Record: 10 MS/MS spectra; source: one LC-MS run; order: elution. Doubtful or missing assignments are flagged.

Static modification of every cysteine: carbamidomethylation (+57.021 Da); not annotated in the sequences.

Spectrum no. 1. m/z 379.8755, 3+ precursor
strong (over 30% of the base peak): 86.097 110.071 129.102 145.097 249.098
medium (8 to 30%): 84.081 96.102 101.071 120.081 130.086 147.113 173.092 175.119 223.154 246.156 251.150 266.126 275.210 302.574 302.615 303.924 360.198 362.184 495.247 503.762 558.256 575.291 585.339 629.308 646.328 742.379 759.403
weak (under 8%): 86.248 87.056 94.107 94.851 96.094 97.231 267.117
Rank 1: IQHIANTNAR - very high, 99%
Monoisotopic mass: 1136.6051 Da
From protein: Eisosome protein 1 (ASPBRDRAFT_45014, A0A1L9UGF9)
Taxon: Aspergillus brasiliensis
Neutral mass: 1136.605 Da
Fragment annotation:
  86.10 immonium L/I
  87.06 immonium N
  101.07 immonium Q
  110.07 immonium H
  175.12 y1
  223.15 internal HI-CO
  246.16 y2
  251.15 internal HI
  266.13 internal QH
  360.20 y3
  362.18 b3-NH3
  503.76 y9-H2O^2+
  558.26 y5-NH3
  575.29 y5
  629.31 y6-NH3
  646.33 y6
  742.38 y7-NH3
  759.40 y7

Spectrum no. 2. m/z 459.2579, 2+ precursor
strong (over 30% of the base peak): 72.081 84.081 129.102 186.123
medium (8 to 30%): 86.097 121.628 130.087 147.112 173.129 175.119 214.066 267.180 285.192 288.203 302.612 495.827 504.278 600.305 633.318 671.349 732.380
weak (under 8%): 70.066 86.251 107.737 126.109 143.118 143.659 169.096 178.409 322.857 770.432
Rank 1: GKVESELR - very high, 99%
Monoisotopic mass: 916.4978 Da
From protein: ATP synthase subunit d, mitochondrial (ASPBRDRAFT_46373, A0A1L9UBK4)
Taxon: Aspergillus brasiliensis
Neutral mass: 916.501 Da
Fragment annotation:
  72.08 immonium V
  84.08 immonium K-NH3
  86.10 immonium L/I
  169.10 b2-NH3
  175.12 y1
  186.12 b2
  267.18 b3-H2O
  285.19 b3
  288.20 y2
  504.28 y4
  633.32 y5
  732.38 y6

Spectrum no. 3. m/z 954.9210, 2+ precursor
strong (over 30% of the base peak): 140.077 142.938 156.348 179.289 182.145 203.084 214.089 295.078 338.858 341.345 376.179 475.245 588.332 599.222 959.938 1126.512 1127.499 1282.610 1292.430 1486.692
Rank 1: M(+15.99)M(+15.99)QGFGVNTYCLVNDK - high, 90%
Monoisotopic mass: 1907.8216 Da
From protein: Catalase (ASPBRDRAFT_35995, A0A1L9UYS1)
Taxon: Aspergillus brasiliensis
Neutral mass: 1907.827 Da
Fragment annotation:
  295.08 b2
  376.18 y3
  475.25 y4
  588.33 y5
  1126.51 y9
  1282.61 y11
  1486.69 y13

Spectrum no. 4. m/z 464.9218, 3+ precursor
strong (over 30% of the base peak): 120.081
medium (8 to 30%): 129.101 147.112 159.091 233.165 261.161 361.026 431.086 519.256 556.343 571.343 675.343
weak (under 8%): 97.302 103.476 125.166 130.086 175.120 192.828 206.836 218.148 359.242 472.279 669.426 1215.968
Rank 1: KLTEVFGVDWAK - very high, 99%
Monoisotopic mass: 1391.7449 Da
From protein: Phosphatase PP2A regulatory subunit A/Splicing factor 3B subunit 1-like HEAT repeat domain-containing protein (ASPBRDRAFT_31397, A0A1L9UFR0)
Taxon: Aspergillus brasiliensis
Neutral mass: 1391.744 Da
Fragment annotation:
  120.08 immonium F
  129.10 y1-H2O
  130.09 y1-NH3
  147.11 y1
  159.09 immonium W
  218.15 y2
  472.28 b4
  519.26 y4
  571.34 b5
  675.34 y6

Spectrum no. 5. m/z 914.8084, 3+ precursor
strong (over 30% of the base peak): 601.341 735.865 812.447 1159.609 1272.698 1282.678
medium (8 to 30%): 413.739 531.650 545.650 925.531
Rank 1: TESKPVAVIACENAIGATDTLHGFIK - low, 60%; else anything else - low, 40%
Neutral mass: 2741.403 Da
Fragment annotation:
  601.34 y5
  735.87 b14^2+
  812.45 b8
  925.53 b9
  1159.61 y11
  1272.70 y12

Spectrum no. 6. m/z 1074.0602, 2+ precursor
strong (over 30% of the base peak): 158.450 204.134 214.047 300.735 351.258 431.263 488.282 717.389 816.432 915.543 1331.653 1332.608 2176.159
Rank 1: (+42.01)-SELRFDNQTVVVTGAGGGLGK - high, 90%
Monoisotopic mass: 2146.1018 Da
From protein: Peroxisomal hydratase-dehydrogenase-epimerase (ASPBRDRAFT_36029, A0A1L9UYQ0)
Taxon: Aspergillus brasiliensis
Neutral mass: 2146.106 Da
Fragment annotation:
  204.13 y2
  431.26 y5
  488.28 y6
  717.39 y9
  1331.65 b11

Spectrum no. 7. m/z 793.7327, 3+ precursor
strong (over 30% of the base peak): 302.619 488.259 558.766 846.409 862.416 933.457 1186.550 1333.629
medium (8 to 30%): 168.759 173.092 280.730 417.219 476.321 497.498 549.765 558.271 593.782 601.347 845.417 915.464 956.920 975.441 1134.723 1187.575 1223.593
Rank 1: TATNEREIEAAFIATCIANGAR - high, 90%
Monoisotopic mass: 2378.1649 Da
From protein: Probable Xaa-Pro aminopeptidase PEPP (ASPBRDRAFT_135871, A0A1L9U7G4)
Taxon: Aspergillus brasiliensis
Neutral mass: 2378.176 Da
Fragment annotation:
  173.09 b2
  417.22 y4
  488.26 y5
  549.77 b10-NH3^2+
  558.27 b10^2+
  593.78 b11^2+
  601.35 y6
  845.42 y16-NH3^2+
  862.42 y8
  915.46 b8
  933.46 y9
  1186.55 b11
  1333.63 b12

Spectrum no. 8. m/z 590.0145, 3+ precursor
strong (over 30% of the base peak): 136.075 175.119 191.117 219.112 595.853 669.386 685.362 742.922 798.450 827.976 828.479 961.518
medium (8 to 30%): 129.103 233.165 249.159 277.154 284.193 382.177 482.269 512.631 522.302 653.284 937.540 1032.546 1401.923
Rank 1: LGLFFPRPEIVPNLR - high, 90%
Monoisotopic mass: 1767.0196 Da
From protein: Xylulose kinase (ASPBRDRAFT_206371, A0A1L9ULA2)
Taxon: Aspergillus brasiliensis
Neutral mass: 1767.022 Da
Fragment annotation:
  175.12 y1
  284.19 b3
  482.27 y4-NH3
  595.85 y10^2+
  669.39 y11^2+
  742.92 y12^2+
  827.98 y14^2+
  828.48 y14^2+ isotope
  937.54 y8
Further peaks fit a co-eluting peptide: FAYIYIFSR, charge 2, m/z 590.31; its peaks: b2 219.11, b3 382.18, y4 522.30, y5 685.36, y6 798.45, y7 961.52, y8 1032.55

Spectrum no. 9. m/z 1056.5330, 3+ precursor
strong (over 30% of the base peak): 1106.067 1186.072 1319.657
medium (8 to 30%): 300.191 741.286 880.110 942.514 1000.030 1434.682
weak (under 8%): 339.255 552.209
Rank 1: SLVETPGLCPDDVWLQVLSPCREDLIR - low, 60%; else anything else - low, 40%
Neutral mass: 3166.577 Da
Fragment annotation:
  300.19 b3
  942.51 y15^2+
  1000.03 y16^2+
  1106.07 y18^2+
  1186.07 y19^2+
  1319.66 y22^2+
  1434.68 y24^2+

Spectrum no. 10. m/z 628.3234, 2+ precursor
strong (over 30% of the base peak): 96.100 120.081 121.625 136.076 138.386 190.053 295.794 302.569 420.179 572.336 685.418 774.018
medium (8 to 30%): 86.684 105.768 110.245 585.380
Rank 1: (+42.01)-M(+15.99)FSFLPQISK - high, 90%
Monoisotopic mass: 1254.6318 Da
From protein: MGS207 protein (ASPBRDRAFT_126100, A0A1L9UK93)
Taxon: Aspergillus brasiliensis
Neutral mass: 1254.632 Da
Fragment annotation:
  120.08 immonium F
  190.05 b1
  572.34 y5
  685.42 y6

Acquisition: Species sampled: Aspergillus brasiliensis CBS 101740. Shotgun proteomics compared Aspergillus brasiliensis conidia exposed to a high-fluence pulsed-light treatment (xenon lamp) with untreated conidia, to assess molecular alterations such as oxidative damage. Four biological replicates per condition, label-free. Sample conditions: strain: CBS 101740; material: conidia; treatment: untreated control; dose: 0 J/cm2. Digested with trypsin. Source instrument: Q Exactive HF.